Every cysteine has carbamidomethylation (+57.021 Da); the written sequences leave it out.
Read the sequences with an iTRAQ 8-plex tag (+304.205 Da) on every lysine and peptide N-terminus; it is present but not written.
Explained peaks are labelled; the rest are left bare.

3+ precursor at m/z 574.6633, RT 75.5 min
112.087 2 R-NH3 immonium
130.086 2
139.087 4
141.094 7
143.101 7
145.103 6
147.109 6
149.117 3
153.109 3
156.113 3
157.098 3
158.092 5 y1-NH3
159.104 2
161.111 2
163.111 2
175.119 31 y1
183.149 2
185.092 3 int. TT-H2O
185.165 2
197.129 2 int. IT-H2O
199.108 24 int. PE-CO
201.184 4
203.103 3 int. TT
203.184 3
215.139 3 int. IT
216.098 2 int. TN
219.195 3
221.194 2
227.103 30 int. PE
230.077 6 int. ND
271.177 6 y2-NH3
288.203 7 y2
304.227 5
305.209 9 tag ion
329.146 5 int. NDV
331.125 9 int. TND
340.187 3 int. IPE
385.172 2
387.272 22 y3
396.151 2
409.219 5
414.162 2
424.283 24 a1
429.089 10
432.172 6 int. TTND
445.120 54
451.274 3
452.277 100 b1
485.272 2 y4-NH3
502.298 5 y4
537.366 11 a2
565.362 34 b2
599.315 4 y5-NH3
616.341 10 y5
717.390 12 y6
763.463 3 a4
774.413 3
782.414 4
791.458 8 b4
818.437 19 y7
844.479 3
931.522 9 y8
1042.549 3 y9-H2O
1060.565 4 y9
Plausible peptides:
#1 FIPEITTNDVLR (99%)
Mods: only the fixed ones
Formula: C71[13C]7H128N19[15N]O23
Calculated monoisotopic mass: 1720.9666 Da
Precursor error: +0.8 ppm
Matched intensity: 73%
Bonds covered: 11 of 11
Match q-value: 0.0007
Source protein: L-2-hydroxyglutarate dehydrogenase, mitochondrial (L2hgdh, D3ZVS2)
Protein positions: 396-407
Observed mass: 1720.968 Da

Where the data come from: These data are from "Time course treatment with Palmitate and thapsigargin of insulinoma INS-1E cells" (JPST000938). Sample organism: Rattus rattus. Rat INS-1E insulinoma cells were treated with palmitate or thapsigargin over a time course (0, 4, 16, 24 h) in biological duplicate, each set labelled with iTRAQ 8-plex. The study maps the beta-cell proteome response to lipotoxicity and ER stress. Conditions of this sample: material: INS-1E insulinoma cells; strain: INS-1E. Peptides were generated by digestion with trypsin. Run on LTQ Orbitrap Velos, fragmented with HCD.